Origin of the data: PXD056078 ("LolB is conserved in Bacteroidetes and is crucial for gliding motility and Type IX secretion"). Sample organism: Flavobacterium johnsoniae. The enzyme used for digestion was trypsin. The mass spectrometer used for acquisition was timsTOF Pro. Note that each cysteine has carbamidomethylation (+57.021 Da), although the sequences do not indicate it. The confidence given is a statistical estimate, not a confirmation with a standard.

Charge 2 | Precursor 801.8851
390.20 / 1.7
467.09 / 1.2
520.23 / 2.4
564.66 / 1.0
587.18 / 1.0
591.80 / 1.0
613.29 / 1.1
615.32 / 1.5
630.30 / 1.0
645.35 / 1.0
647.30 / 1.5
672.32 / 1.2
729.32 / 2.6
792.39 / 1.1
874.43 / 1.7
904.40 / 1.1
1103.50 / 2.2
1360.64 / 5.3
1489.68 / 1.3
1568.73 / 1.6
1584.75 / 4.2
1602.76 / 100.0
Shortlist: {"LEEKNDNLQEADGK": "highly likely, 90%"}
Modified residues: none; Elemental formula: C65H107N19O28; Matched intensity: 83%; Backbone bonds with an ion: 6 of 13; Neutral mass: 1601.756 Da
Ion assignments:
* 390.20 = y4
* 647.30 = y6
* 874.43 = y8
* 1103.50 = y10
* 1360.64 = y12
* 1489.68 = y13
* 1602.76 = precursor